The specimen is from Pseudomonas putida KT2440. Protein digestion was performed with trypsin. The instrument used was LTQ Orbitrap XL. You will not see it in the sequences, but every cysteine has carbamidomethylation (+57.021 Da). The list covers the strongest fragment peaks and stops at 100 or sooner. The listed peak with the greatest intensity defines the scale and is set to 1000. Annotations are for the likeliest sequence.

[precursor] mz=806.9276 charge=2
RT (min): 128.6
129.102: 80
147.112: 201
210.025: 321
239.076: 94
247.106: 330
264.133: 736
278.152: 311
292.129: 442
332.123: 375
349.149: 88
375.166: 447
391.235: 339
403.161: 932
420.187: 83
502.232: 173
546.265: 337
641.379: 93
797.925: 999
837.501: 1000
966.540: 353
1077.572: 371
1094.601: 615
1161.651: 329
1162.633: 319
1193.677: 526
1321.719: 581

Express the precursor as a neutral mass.
1611.841 Da, i.e. (m/z − 1.00728) × 2.

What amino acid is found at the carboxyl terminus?
Lysine, symbol K.

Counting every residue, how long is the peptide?
Its length is 14 residues.

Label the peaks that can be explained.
{"y(1) +K": 147.11, "y(2) +M": 278.15, "y(3) +L": 391.24, "y(5) +HI": 641.38, "y(7) +PV": 837.50, "y(8) +E": 966.54, "y(9) +Q": 1094.60, "y(10) +V": 1193.68, "y(12) +GA": 1321.72, "b(2) +QY": 292.13, "b(3) +G": 349.15, "b(4) +A": 420.19, "y(1)-H2O": 129.10, "y(9)-NH3": 1077.57, "b(3)-NH3": 332.12, "b(4)-NH3": 403.16, "b(5)-NH3": 502.23, "b(10)-H2O 2+": 546.27, "a(2)": 264.13, "precursor-H2O 2+": 797.93}

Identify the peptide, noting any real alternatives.
QYGAVQEPVHILMK - 99%

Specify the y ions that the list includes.
y1, y2, y3, y5, y7, y8, y9, y10 and y12.

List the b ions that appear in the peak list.
b2, b3 and b4.

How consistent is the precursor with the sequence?
Since the calculated m/z is 806.9294, the error works out to -2.3 ppm.